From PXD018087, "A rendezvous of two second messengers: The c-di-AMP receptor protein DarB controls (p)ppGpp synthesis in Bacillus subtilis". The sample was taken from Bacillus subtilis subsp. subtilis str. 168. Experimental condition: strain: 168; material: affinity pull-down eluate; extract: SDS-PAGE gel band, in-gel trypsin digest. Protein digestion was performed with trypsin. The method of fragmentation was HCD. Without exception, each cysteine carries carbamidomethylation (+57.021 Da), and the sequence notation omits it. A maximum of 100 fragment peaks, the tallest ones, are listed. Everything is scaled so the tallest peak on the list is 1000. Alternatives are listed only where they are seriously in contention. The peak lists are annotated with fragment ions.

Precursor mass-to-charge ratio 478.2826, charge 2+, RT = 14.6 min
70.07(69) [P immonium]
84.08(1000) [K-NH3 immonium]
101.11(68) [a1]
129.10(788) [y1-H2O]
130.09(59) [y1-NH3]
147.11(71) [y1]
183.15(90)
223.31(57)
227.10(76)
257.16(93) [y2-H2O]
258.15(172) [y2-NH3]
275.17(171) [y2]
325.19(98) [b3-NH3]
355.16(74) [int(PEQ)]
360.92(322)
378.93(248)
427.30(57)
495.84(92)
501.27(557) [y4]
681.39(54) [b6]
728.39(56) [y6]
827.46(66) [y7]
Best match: KVNIPEQK - 99%
Chemical formula: C42H74N12O13 | Theoretical neutral mass: 954.5498 Da | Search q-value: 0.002 | Taxon: Bacillus subtilis | Order taken from the database: N3-I4, P5-E6